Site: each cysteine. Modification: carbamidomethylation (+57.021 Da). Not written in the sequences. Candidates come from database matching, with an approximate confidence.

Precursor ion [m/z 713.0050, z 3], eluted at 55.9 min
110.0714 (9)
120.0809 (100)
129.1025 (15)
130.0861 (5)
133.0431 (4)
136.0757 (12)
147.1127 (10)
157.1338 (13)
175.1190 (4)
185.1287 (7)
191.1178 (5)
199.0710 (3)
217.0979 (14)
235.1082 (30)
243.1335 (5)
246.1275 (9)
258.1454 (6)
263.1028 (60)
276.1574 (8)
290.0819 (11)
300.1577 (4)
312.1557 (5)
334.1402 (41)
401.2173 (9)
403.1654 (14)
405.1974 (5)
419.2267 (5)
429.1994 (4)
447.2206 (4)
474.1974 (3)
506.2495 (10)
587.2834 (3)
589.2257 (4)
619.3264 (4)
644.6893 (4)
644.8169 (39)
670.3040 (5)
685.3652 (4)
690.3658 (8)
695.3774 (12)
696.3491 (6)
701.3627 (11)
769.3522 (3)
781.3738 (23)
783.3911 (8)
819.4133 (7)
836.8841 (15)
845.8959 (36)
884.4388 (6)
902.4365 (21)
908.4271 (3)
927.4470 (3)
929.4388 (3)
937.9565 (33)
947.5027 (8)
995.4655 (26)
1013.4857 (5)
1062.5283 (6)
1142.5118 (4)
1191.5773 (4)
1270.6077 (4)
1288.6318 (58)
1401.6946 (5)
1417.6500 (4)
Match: FDALECLPEDKEALTEEK [firm]
Mods: only the fixed ones
Elemental formula: C92H145N21O35S
Calculated mass: 2135.9933 Da
Precursor mass error: -0.0 ppm
Explained intensity: 83%
Cleavages seen: 17 of 17
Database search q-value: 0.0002
Source protein: Ubiquitin-like modifier-activating enzyme 1 (Uba1, Q02053)
Organism: Mus musculus
Termini: one end was not made by the enzyme
Residues the ladder does not order: none
Assigned peaks: 147.1127: y1 | 276.1574: y2 | 405.1974: y3 | 506.2495: y4 | 619.3264: y5 | 690.3658: y6 | 819.4133: y7 | 947.5027: y8 | 1062.5283: y9 | 1191.5773: y10 | 1288.6318: y11 | 644.8169: y11++ | 1401.6946: y12 | 701.3627: y12++ | 781.3738: y13++ | 845.8959: y14++ | 902.4365: y15++ | 937.9565: y16++ | 995.4655: y17++ | 263.1028: b2 | 334.1402: b3 | 447.2206: b4 | 129.1025: y1-H2O | 130.0861: y1-NH3 | 258.1454: y2-H2O | 587.2834: y10-H2O++ | 1270.6077: y11-H2O | 836.8841: y14-H2O++ | 929.4388: y16-NH3++ | 235.1082: a2 | 419.2267: a4 | 157.1338: internal AL-CO | 185.1287: internal AL | 243.1335: internal LE | 290.0819: internal EC | 300.1577: internal DAL | 403.1654: internal LEC | 429.1994: internal DALE | 670.3040: internal PEDKEA | 120.0809: immonium F | 133.0431: immonium C(cam)

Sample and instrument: The specimen is from Mus musculus. Experimental condition: material: primary myoblasts; genotype: floxed control (Tnf flox); time: 2 days differentiation; extract: cytoplasmic protein fraction. The peptides result from digestion with trypsin. Note that the data were acquired on Orbitrap Exploris 480 with HCD fragmentation.